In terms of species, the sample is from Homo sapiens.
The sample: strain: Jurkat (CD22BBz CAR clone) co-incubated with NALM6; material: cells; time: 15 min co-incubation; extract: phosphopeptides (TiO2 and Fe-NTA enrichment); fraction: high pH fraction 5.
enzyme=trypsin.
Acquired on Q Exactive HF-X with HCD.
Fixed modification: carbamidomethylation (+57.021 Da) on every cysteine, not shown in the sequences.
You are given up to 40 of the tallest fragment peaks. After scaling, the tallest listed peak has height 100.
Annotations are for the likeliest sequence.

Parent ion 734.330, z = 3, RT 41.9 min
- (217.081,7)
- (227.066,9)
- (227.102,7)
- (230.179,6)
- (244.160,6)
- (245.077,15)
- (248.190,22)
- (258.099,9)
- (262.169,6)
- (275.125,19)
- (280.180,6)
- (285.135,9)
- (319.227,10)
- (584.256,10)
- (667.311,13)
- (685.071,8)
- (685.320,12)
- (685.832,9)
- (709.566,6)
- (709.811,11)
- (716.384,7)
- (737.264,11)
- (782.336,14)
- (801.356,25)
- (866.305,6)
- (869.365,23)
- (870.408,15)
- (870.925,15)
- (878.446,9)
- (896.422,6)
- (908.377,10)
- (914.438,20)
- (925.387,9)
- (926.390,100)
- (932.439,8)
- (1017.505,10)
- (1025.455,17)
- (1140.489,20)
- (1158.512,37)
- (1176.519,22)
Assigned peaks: y8 926.390, b10-H2O 1158.512, b7-H2O 801.356, y7 869.365, b10 1176.519, y10 1140.489, b8-H2O 914.438, y9 1025.455, internal ED 245.077, y15++ 870.925, y6 782.336, y5 667.311, internal PEIED 584.256, y8-H2O 908.377, internal ED-H2O 227.066, b8 932.439, b2 217.081, internal PE 227.102, internal K(+4)P 230.179, y2-H2O 262.169, y2 280.180
Best candidate: ESEDK(+4)PEIEDVGSDEEEEK(+4) - 99%
Mods: a SILAC label on K5 and a SILAC label on K19; Formula: C88H129[2H]8N21O44; Matched intensity: 67%; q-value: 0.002; Source protein: Heat shock protein HSP 90-alpha (HSP90AA1, P07900); Neutral mass: 2199.968 Da